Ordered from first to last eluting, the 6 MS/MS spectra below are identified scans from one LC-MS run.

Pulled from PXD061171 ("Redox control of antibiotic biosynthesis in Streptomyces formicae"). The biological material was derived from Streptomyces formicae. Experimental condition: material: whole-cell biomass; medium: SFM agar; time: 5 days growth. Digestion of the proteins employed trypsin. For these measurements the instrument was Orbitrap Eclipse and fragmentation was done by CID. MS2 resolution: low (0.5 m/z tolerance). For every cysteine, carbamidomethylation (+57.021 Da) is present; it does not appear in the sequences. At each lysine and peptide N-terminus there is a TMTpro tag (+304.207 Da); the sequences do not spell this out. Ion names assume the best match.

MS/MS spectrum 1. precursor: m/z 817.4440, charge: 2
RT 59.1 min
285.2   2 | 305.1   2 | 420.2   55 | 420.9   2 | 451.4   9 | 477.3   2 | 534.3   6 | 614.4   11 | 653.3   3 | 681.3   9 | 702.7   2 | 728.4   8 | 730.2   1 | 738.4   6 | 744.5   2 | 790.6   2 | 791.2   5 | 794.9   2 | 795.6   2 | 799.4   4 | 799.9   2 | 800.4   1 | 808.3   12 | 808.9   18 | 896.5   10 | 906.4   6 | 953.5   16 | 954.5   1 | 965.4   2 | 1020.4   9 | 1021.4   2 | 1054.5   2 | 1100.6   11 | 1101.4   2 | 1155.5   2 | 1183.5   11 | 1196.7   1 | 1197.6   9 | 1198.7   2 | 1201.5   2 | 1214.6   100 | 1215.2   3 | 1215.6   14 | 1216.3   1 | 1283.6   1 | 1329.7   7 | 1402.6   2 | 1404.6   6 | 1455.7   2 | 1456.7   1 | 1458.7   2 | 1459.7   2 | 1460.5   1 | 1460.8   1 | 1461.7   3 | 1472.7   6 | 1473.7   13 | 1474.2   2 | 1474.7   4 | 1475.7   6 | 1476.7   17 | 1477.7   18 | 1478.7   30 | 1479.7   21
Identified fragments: y1 +K 451.4, y2 +Y 614.4, y3 +N 728.4, y4 +A 799.4, y5 +P 896.5, y6 +G 953.5, y7 +F 1100.6, y8 +N 1214.6, b1 +D 420.2, b2 +N 534.3, b3 +F 681.3, b4 +G 738.4, b6 +PA 906.4, b7 +N 1020.4, b8 +Y 1183.5, y8-NH3 1197.6, a3 653.3, precursor-H2O++ 808.3, y6 13C 954.5, b7 13C 1021.4, y7 13C 1101.4, y8-NH3 13C 1198.7
Top hit: DNFGPANYK
P(correct): 0.99
Mods: only the fixed ones; Matched intensity: 58%; Order not fixed by the main ion series: none

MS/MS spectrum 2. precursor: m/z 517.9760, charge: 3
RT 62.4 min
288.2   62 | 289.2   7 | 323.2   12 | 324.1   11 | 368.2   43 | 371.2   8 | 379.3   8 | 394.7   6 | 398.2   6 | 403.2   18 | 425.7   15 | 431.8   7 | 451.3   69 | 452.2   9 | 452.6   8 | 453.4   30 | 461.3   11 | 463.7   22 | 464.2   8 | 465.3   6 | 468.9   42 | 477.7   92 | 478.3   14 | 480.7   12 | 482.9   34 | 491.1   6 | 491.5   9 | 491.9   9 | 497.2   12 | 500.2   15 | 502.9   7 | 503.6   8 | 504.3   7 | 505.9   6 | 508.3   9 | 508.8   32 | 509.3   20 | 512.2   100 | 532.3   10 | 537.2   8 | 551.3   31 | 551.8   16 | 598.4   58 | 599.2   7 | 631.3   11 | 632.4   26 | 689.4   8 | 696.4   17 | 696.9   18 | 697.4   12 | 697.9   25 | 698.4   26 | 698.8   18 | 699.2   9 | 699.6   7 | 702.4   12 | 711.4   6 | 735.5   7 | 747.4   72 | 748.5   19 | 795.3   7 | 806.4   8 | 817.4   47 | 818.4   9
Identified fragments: y1 +K 451.3, y2 +F 598.4, y3 +H 735.5, y4++ +D 425.7, y5++ +A 461.3, b2 +NL 532.3, b3 +V 631.3, b4 +A 702.4, b5 +D 817.4, b6++ +H 477.7, b7++ +F 551.3, b6-H2O++ 468.9, a2 504.3, precursor-H2O+++ 512.2, y1 13C 452.2, y2 13C 599.2, b5 13C 818.4
Top hit: NLVADHFK
P(correct): 0.99
Mods: only the fixed ones; Matched intensity: 42%; Order not fixed by the main ion series: N1-L2

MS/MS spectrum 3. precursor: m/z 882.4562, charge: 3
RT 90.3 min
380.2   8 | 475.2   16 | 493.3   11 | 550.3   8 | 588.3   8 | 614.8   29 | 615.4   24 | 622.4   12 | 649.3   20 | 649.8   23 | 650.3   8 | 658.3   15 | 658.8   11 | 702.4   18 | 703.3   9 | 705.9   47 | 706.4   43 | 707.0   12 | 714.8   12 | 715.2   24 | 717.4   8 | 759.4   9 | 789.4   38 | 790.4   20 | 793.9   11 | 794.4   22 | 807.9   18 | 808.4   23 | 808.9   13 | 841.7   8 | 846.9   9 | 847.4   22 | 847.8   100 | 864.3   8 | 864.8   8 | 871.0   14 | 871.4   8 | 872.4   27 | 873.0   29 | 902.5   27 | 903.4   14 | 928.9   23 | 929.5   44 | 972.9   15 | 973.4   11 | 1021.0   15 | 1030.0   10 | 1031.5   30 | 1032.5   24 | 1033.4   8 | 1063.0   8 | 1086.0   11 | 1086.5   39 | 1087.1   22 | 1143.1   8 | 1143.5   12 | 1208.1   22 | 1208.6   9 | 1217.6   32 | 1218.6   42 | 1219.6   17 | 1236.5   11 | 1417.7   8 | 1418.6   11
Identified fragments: y4 475.2, y5 +I 588.3, y6 +N 702.4, y7 +S 789.4, y8 +L 902.5, y9 +E 1031.5, y10 +W 1217.6, y12 +SL 1417.7, b2 +ST 493.3, b3 +E 622.4, b4 +H 759.4, b4++ 380.2, b7++ +LLN 550.3, b8++ +E 614.8, b9++ +S 658.3, b10++ +L 714.8, b11++ +W 808.4, b13++ +EL 928.9, b15++ +SN 1030.0, b16++ +I 1086.5, b17++ +N 1143.1, b18++ +E 1208.1, b10-H2O++ 705.9, b5 or b12++ 872.4, y6 13C 703.3, y7 13C 790.4, y8 13C 903.4, y9 13C 1032.5
Top hit: STEHLLNESLWELSNINEGR
P(correct): 0.99
Mods: only the fixed ones; Matched intensity: 45%; Order not fixed by the main ion series: S1-T2, L5-N7, G19-R20

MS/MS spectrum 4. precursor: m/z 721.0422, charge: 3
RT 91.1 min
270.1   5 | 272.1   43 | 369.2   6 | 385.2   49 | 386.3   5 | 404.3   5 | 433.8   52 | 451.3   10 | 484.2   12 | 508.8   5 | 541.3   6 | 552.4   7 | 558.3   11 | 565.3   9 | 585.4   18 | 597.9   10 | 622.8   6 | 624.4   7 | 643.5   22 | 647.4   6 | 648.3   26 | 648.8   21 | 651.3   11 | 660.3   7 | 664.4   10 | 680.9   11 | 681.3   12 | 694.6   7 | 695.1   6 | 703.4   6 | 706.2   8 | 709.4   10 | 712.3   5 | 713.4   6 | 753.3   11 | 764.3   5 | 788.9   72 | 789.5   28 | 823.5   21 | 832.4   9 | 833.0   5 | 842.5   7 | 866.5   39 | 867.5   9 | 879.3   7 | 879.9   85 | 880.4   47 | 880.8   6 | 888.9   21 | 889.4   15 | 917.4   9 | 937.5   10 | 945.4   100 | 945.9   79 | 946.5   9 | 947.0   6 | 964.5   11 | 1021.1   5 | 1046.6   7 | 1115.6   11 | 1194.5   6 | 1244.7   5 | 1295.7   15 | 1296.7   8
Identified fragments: y2 +PR 272.1, y3 +L 385.2, y5 +SL 585.4, y7 +GA 713.4, y9 +GM[Oxidation] 917.4, y10 +E 1046.6, y16++ 879.3, b1 +V 404.3, b4 +FSA 709.4, b7 +CFV 1115.6, b7++ 558.3, b8 +E 1244.7, b8++ 622.8, b9++ +G 651.3, b12++ +M[Oxidation]GA 788.9, b13++ +S 832.4, b14++ +L 888.9, b15++ +L 945.4, b13-H2O++ 823.5, a4 681.3, b11++ or y14-H2O++ 753.3, y3 13C 386.3
Top hit: VFSACFVEGM[Oxidation]GASLLPR
P(correct): 0.90
Mods: oxidation on M10; Matched intensity: 40%; Order not fixed by the main ion series: F2-A4, C5-V7, G11-A12, P16-R17

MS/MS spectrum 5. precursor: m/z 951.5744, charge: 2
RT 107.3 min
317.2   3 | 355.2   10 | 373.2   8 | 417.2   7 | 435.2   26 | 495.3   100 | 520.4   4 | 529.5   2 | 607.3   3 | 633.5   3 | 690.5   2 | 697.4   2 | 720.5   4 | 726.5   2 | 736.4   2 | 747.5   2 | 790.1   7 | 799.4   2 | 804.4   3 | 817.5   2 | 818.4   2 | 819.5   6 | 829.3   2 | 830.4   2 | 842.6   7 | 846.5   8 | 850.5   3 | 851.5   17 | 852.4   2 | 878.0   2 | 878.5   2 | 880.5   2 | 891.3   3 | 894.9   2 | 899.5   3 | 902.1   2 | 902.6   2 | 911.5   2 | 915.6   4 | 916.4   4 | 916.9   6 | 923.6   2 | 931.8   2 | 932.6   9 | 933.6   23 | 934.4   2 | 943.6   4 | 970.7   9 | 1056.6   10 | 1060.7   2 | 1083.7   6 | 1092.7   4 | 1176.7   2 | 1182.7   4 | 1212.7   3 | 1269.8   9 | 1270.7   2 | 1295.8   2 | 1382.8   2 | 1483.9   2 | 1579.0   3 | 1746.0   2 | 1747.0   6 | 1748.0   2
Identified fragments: y6 726.5, y8 +PF 970.7, y9 +L 1083.7, y10 +V 1182.7, y11 +L 1295.8, b3 +NST 607.3, b4 +L 720.5, b5 +V 819.5, b6 +L 932.6, b8 +PF 1176.7, b6-NH3 915.6
Top hit: NSTLVLPFPVELLR
P(correct): 0.90
Mods: only the fixed ones; Matched intensity: 13%; Order not fixed by the main ion series: N1-T3, P7-F8, P9-R14

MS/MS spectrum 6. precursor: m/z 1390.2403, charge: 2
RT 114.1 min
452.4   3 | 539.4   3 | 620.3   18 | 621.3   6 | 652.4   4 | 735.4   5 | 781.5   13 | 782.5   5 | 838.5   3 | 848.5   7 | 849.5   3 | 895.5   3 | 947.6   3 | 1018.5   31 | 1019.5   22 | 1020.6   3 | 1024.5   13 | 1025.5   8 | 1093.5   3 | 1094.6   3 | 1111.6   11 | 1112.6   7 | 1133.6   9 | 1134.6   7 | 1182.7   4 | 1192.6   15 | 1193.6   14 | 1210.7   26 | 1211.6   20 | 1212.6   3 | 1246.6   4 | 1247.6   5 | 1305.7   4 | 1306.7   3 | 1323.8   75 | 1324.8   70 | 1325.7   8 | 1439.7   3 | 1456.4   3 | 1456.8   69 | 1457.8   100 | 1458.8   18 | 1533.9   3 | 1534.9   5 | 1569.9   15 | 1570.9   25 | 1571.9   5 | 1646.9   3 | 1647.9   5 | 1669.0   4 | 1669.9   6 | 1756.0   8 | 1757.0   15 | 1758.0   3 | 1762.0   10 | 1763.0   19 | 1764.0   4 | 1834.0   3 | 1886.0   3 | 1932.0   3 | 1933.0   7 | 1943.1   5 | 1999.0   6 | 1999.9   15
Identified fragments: y6 620.3, y7 +D 735.4, y8 +I 848.5, y9 +V 947.6, y10 +A 1018.5, y11 +D 1133.6, y12 +L 1246.6, y14 +PL 1456.8, y15 +I 1569.9, y16 +V 1669.0, y17 +S 1756.0, y20 +GGE 1999.0, b1 +F 452.4, b2 +S 539.4, b3 +L 652.4, b4 +E 781.5, b5 +G 838.5, b6 +G 895.5, b7 +E 1024.5, b8 +S 1111.6, b9 +V 1210.7, b10 +I 1323.8, b12 +PL 1533.9, b13 +L 1646.9, b14 +D 1762.0, b16 +AV 1932.0, y14-NH3 1439.7, b8-H2O 1093.5, b9-H2O 1192.6, b10-H2O 1305.7, a9 1182.7, y6 13C 621.3, b4 13C 782.5, y8 13C 849.5, y10 13C 1019.5, b7 13C 1025.5, b8 13C 1112.6, y11 13C 1134.6, b9-H2O 13C 1193.6, b9 13C 1211.6, b10 13C 1324.8
Top hit: FSLEGGESVIPLLDAVIDSAAESR
P(correct): 0.99
Mods: only the fixed ones; Matched intensity: 67%; Order not fixed by the main ion series: P11-L12, S19-R24